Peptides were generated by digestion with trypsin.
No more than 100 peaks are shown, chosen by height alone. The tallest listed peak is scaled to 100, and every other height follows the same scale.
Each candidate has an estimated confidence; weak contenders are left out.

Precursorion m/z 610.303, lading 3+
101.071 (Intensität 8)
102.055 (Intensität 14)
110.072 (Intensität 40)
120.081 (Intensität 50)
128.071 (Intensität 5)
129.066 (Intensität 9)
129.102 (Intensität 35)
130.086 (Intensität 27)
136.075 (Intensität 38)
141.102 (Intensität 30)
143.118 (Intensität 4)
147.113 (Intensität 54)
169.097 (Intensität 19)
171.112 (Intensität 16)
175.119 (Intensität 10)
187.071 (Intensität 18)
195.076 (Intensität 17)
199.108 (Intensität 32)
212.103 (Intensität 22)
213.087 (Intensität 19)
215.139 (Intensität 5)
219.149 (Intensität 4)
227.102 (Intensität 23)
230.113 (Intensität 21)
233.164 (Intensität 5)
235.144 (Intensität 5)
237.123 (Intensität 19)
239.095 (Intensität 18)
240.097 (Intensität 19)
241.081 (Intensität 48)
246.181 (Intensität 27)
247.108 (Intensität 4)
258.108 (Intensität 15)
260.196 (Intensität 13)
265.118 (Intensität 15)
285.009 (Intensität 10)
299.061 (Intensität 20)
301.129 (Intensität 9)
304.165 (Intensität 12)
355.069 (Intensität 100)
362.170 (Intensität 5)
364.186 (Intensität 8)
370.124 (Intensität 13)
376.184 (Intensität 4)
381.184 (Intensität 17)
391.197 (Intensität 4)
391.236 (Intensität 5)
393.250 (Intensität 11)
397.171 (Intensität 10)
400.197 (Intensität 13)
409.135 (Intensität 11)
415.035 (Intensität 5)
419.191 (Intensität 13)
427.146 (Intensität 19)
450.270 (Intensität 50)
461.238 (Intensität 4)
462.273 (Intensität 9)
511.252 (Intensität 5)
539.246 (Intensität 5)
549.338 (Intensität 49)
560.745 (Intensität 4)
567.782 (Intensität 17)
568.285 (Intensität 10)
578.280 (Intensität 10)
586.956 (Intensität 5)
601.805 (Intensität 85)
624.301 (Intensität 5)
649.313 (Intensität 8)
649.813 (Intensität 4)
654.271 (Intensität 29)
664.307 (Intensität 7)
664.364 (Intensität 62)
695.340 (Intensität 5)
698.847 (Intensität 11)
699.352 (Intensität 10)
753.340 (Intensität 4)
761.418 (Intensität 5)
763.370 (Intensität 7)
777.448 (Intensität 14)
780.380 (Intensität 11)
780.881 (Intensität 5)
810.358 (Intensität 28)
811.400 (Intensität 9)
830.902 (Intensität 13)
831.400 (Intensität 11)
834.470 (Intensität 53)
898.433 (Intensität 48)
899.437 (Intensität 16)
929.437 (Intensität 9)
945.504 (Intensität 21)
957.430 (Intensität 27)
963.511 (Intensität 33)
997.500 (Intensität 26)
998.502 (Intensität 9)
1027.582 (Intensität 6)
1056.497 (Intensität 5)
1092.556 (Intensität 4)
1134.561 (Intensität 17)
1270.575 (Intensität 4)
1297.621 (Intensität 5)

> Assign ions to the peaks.
imm. E: 102.06
imm. H: 110.07
y1-H2O+: 129.10
y1-NH3+: 130.09
imm. Y: 136.08
y1+: 147.11
y2+: 260.20
y3+: 391.24
b4+: 461.24
y4+: 462.27
y10++: 567.78
y10++ M+1: 568.29
y11++: 649.31
y11++ M+1: 649.81
b6+: 695.34
y7+: 811.40
y8+: 898.43
y8+ M+1: 899.44
y9+: 997.50
y9+ M+1: 998.50
y10+: 1134.56
y11+: 1297.62

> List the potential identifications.
VPTYAYHVSGEYAMLK
Reliability: near certain, 99%

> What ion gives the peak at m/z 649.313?
For m/z 649.313, the assignment is y11++: the last 11 residues (YHVSGEYAMLK), charge 2+.

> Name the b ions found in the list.
b4 and b6.